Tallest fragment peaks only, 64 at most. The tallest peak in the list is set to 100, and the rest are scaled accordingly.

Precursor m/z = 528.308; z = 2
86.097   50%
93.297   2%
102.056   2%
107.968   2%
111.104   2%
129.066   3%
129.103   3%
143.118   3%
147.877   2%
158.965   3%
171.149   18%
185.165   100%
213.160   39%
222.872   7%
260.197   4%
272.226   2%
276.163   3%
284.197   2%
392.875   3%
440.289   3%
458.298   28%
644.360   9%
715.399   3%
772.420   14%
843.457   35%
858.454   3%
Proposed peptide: LVAGAGEPTLK, probability 99%
Theoretical neutral mass: 1054.6023 Da | Matched intensity: 86% | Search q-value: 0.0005 | Neutral mass: 1054.601 Da | Order not fixed by the main ion series: L1-V2, G6-E7, P8-T9, L10-K11
Annotation: 86.10 = imm(L/I); 102.06 = imm(E); 129.07 = int. AG; 129.10 = y1-H2O; 185.17 = a2; 213.16 = b2; 260.20 = y2; 284.20 = b3; 440.29 = y4-H2O; 458.30 = y4; 644.36 = y6; 715.40 = y7; 772.42 = y8; 843.46 = y9

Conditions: Organism of origin: Verticillium dahliae JR2. Sample conditions: strain: JR2; material: mycelium; medium: potato dextrose medium; time: 5 days growth; extract: GFP-Trap pull-down eluate. Enzymatic digestion was performed using trypsin. Spectra were acquired on Q Exactive HF. Note that fragments of known charge are reported as if singly charged.